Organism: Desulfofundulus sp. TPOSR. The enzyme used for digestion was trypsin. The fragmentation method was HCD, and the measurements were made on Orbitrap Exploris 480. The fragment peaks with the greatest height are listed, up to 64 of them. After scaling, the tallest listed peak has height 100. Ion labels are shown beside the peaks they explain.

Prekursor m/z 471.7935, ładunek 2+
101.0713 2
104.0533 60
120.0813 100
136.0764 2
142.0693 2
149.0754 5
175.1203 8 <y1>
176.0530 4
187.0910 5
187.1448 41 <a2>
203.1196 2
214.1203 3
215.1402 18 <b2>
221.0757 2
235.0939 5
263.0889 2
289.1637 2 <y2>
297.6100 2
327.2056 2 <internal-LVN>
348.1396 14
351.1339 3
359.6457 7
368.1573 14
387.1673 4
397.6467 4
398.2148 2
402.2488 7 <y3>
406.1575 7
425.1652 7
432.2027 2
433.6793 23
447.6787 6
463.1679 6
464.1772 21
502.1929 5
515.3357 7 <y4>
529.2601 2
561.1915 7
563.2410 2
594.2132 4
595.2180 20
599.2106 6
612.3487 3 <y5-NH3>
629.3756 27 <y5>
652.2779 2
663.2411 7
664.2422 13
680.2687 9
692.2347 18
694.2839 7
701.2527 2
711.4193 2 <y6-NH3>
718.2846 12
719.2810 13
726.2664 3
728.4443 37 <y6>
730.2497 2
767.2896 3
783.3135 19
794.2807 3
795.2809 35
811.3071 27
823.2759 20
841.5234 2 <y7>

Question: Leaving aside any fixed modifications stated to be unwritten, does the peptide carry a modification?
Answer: No.

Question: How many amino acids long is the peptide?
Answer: 8 residues.

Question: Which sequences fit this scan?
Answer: TLVNILNR - 0.99

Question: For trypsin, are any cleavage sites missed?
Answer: Missed sites: 0.